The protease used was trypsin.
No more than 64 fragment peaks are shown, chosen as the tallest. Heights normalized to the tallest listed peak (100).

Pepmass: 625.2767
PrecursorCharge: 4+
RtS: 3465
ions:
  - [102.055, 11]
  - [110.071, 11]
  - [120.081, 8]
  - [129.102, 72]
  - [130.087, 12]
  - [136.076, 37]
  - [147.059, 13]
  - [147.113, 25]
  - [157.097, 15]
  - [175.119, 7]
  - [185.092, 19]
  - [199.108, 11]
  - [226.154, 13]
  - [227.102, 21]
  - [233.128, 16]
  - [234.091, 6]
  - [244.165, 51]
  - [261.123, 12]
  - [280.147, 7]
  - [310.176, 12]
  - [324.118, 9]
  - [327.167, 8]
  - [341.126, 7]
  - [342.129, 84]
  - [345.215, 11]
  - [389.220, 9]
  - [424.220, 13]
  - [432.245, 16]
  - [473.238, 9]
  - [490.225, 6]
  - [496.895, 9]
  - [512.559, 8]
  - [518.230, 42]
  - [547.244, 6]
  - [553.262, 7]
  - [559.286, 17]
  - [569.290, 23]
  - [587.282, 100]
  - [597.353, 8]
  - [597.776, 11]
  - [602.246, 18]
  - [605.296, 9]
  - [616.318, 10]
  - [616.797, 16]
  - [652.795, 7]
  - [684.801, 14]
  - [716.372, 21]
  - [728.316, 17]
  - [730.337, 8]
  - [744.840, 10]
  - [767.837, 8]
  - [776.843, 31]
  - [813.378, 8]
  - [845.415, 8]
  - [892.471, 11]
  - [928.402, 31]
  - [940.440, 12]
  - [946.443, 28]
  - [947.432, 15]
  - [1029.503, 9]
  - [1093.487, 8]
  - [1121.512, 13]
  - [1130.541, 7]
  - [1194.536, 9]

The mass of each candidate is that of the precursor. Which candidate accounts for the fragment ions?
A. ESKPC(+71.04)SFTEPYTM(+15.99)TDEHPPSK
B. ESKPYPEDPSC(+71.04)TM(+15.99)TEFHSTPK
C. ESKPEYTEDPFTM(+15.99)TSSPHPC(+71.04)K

B, ESKPYPEDPSC(+71.04)TM(+15.99)TEFHSTPK.

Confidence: 0.90
Identified fragments: 147.113: y1, 244.165: y2, 345.215: y3, 432.245: y4, 716.372: y6, 845.415: y7, 1194.536: y10, 597.776: y10++, 684.801: y11++, 728.316: y12++, 776.843: y13++, 518.230: y13+++, 605.296: b5, 129.102: y1-H2O, 130.087: y1-NH3, 226.154: y2-H2O, 1029.503: y9-CH4SO, 1130.541: y10-CH4SO, 744.840: y13-CH4SO++, 767.837: y13-H2O++, 327.167: b3-H2O, 424.220: b4-H2O, 587.282: b5-H2O, 813.378: b7-H2O, 928.402: b8-H2O, 102.055: a1, 157.097: PS-CO internal, 185.092: PS internal, 199.108: TP internal, 227.102: PE internal, 233.128: PY-CO internal, 261.123: PY internal, 324.118: PED-H2O internal, 342.129: PED internal, 389.220: KPY internal, 602.246: PYPED internal, 110.071: imm H, 120.081: imm F, 136.076: imm Y